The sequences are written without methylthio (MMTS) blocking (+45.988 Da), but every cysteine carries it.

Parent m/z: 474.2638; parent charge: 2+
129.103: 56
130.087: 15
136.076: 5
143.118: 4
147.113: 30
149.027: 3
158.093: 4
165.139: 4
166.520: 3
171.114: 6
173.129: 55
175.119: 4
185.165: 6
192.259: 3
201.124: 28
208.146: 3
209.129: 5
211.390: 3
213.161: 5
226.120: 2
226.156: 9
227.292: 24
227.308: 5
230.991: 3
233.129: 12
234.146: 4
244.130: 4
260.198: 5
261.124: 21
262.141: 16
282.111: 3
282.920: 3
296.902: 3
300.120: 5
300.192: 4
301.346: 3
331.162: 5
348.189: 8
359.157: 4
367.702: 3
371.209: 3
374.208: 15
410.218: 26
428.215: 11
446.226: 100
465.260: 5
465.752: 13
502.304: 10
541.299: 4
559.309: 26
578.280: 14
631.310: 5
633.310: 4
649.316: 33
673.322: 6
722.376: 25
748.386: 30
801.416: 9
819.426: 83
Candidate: KPYLPSDK
Estimated probability: 99%
Also possible: none
Modifications: none
Monoisotopic mass: 946.5124 Da
Explained intensity: 65%
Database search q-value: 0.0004
Measured neutral mass: 946.513 Da
Identified fragments: 446.226 (y4), 819.426 (y7), 129.103 (y1-18), 147.113 (y1), 559.309 (y5), 410.218 (y7^2), 722.376 (y6), 261.124 (int PY), 262.141 (y2), 130.087 (y1-17), 374.208 (int PYL), 465.752 (precursor-17^2), 233.129 (int PY-28), 428.215 (y4-18), 502.304 (b4), 801.416 (b7), 226.156 (b2), 673.322 (int PYLPSD), 331.162 (y3-18), 209.129 (b2-17), 136.076 (Imm-Y), 300.120 (int PSD), 465.260 (precursor-18^2), 541.299 (y5-18), 244.130 (y2-18), 208.146 (b2-18), 371.209 (b3-18), 282.111 (int PSD-18)

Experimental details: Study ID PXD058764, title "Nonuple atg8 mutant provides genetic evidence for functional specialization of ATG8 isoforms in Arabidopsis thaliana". The sample was sourced from Arabidopsis thaliana. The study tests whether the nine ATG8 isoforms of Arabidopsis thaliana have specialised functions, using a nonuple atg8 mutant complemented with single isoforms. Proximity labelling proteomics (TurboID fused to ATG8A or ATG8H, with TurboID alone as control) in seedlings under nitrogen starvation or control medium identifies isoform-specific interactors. Sample conditions: strain: Col-0; material: seedlings, 7-day-old; extract: streptavidin pull-down of biotinylated proteins, on-bead trypsin digest. The protease here was trypsin. The instrument was Orbitrap Exploris 480, and the fragmentation method was HCD.